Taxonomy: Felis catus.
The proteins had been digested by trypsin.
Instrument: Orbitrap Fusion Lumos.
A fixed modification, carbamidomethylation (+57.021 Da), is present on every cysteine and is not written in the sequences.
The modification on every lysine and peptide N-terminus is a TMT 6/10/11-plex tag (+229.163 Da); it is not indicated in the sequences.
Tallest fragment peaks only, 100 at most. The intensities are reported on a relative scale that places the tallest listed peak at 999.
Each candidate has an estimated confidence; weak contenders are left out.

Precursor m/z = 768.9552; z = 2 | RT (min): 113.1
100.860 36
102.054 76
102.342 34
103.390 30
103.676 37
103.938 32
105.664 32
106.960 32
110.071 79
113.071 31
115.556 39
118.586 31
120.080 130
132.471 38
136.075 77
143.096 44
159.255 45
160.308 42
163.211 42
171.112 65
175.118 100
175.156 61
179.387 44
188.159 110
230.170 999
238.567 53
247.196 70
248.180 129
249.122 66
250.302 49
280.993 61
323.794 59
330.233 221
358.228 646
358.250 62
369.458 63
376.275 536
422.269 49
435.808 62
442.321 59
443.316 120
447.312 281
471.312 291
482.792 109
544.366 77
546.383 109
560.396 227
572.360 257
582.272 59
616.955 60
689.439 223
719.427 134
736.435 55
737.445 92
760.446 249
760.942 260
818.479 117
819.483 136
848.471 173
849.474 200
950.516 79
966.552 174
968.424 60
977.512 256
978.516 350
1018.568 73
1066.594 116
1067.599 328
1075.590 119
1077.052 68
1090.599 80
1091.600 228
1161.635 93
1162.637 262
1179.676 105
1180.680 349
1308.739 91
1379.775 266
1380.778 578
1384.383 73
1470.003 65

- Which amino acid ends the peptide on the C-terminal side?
  Lysine (K).

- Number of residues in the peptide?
  Its length is 9 residues.

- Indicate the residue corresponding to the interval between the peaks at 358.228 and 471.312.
  They sit 113.084 apart, and that matches leucine or isoleucine (L/I) (residue mass 113.084).

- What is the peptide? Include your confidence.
  QLTFEEIAK (prob. 0.99)

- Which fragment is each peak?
  immonium E	102.054
immonium F	120.080
whole tag	230.170
a1	330.233
b1	358.228
y1	376.275
a2	443.316
y2	447.312
b2	471.312
a3	544.366
y3	560.396
b3	572.360
y4	689.439
b4	719.427
precursor-NH3++	760.446
precursor-NH3++ iso1	760.942
y5	818.479
b5	848.471
b6	977.512
y7	1066.594
b7	1090.599
b8	1161.635
y8	1179.676